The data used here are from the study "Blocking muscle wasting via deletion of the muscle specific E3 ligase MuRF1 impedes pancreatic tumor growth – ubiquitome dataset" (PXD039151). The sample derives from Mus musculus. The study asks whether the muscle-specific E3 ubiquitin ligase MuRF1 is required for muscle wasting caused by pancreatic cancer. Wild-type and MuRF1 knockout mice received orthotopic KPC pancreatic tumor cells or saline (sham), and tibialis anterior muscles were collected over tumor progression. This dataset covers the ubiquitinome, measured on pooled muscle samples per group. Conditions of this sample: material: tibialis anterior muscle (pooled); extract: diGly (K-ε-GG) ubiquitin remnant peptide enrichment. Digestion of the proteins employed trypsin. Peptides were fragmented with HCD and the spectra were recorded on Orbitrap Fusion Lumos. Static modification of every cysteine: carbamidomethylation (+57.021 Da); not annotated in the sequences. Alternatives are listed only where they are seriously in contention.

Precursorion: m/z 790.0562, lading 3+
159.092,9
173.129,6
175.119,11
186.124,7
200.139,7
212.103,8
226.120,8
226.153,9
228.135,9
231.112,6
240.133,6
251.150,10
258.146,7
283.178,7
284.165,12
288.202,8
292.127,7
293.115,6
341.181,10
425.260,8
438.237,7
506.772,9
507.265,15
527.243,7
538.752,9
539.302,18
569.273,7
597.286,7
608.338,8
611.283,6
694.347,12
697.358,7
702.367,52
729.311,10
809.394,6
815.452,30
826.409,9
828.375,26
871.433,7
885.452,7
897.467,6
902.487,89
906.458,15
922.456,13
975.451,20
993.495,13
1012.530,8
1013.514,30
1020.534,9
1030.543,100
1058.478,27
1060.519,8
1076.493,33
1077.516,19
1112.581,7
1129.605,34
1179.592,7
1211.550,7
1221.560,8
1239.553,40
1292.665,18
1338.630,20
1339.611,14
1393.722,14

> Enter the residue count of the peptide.
The peptide has 19 residues.

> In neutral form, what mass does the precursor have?
The value is 2367.147 Da, the product of (m/z − 1.00728) and 3.

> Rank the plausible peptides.
#1 KPDPMCVFTYVQSLYNHLR (99%)

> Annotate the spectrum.
ion	m/z
y8	1030.54
y7	902.49
y5	702.37
b10	1239.55
y9	1129.61
b9	1076.49
y6	815.45
y8-NH3	1013.51
b9-H2O	1058.48
b7	828.38
b8	975.45
b11	1338.63
y10	1292.67
y4	539.30
y8-NH3 2+	507.27
y11	1393.72
y1	175.12
b3	341.18
b6	729.31
internal HL	251.15
y8-H2O 2+	506.77
internal VQ	228.14
b2	226.15
b9 2+	538.75
y2	288.20
y3	425.26
y8-H2O	1012.53
b10-H2O	1221.56
y7-NH3	885.45
b5	569.27
a10	1211.55
y11 2+	697.36
y9-NH3	1112.58
internal VQ-CO	200.14
b4	438.24
b10-H2O 2+	611.28
Another precursor seems to contribute: LKGYTSWAIGLSVADLAESIM[+15.9949]K, charge 3, m/z 790.42; its peaks: y6 694.35, y8 922.46, y9 993.50, y11 1179.59